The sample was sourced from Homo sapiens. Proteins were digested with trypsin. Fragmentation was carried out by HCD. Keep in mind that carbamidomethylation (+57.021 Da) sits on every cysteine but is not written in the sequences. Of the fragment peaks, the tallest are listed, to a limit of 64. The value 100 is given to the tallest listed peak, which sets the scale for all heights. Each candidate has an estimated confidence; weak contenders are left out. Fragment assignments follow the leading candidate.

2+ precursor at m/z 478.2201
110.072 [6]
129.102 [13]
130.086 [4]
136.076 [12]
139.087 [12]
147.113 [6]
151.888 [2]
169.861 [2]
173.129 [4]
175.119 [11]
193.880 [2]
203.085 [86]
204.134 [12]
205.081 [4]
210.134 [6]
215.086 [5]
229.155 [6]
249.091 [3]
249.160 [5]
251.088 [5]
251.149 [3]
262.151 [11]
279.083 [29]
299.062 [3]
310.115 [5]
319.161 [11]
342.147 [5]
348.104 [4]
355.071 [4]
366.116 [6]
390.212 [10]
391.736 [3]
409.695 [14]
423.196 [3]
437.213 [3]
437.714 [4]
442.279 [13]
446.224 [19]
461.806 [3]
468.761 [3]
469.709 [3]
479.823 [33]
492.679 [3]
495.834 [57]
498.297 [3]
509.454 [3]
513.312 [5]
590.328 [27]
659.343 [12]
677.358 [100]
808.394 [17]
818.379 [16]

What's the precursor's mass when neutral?
The calculation (m/z − 1.00728) × 2 returns 954.426 Da.

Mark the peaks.
y1 (175.119); b2-64 (215.086); a2 (251.088); y2 (262.151); b2 (279.083); b3-18 (348.104); b3 (366.116); y3 (390.212); precursor-64^2+ (446.224); precursor-17^2+ (469.709); y5 (590.328); y6-18 (659.343); y6 (677.358); y7 (808.394)

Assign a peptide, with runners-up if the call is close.
1. M(+15.99)MSLSQSR - 95%